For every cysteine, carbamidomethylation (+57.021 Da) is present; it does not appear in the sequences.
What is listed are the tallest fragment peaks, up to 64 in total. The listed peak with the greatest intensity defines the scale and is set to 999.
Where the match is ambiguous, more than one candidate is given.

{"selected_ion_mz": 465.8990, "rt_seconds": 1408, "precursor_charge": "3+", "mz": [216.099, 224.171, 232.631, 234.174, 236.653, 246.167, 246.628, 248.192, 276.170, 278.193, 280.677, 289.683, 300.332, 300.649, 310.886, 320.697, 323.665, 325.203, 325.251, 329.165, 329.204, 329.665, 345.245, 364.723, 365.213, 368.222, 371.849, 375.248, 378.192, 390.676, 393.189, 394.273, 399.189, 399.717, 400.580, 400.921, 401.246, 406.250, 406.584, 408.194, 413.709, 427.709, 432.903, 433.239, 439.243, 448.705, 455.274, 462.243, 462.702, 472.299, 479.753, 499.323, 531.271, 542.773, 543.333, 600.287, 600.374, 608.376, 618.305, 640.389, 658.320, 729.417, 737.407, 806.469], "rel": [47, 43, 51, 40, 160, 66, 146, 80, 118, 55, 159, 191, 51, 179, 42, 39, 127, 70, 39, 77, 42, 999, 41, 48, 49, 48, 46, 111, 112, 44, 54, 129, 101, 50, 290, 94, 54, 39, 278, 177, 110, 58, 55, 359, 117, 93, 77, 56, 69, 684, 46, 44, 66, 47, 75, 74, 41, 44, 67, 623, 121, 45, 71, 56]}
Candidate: R[+6.0201]R[+6.0201]S[+79.9663]PS[+79.9663]PAPPPR[+6.0201]
Reliability: 99%
Modified residues: a heavy SILAC label on R1, a heavy SILAC label on R2, phosphorylation on S3, phosphorylation on S5 and a heavy SILAC label on R11; Calculated monoisotopic mass: 1394.6719 Da; Cleavages seen: 7 of 10; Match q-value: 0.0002; Species: Homo sapiens
Annotation: 278.19 = y2 | 375.25 = y3 | 472.30 = y4 | 236.65 = y4++ | 543.33 = y5 | 640.39 = y6 | 320.70 = y6++ | 325.25 = b2 | 246.63 = b3++ | 462.70 = b7++ | 455.27 = y4-NH3 | 806.47 = y8-H3PO4 | 394.27 = b3-H3PO4 | 246.17 = b4-H3PO4++ | 658.32 = b5-H3PO4 | 329.67 = b5-H3PO4++ | 378.19 = b6-H3PO4++ | 413.71 = b7-H3PO4++ | 462.24 = b8-H3PO4++ | 433.24 = p-H3PO4+++

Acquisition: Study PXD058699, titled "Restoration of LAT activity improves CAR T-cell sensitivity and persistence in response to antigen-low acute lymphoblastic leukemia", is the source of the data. The sample under study is from Homo sapiens. The study asks why CD22BBz CAR T-cells respond poorly to antigen-low leukemia, using SILAC phosphoproteomics. CD22BBz CAR Jurkat cells were co-incubated for 15 minutes with NALM6 cells expressing wild-type or low CD22. Heavy and light CAR-Jurkat cells were mixed per replicate, with label-flip in two of four replicates. Sample conditions: strain: Jurkat (CD22BBz CAR clone) co-incubated with NALM6; material: cells; time: 15 min co-incubation; extract: phosphopeptides (TiO2 and Fe-NTA enrichment); fraction: high pH fraction 11. Enzymatic digestion was performed using trypsin. Fragmentation: HCD; instrument: Q Exactive HF-X.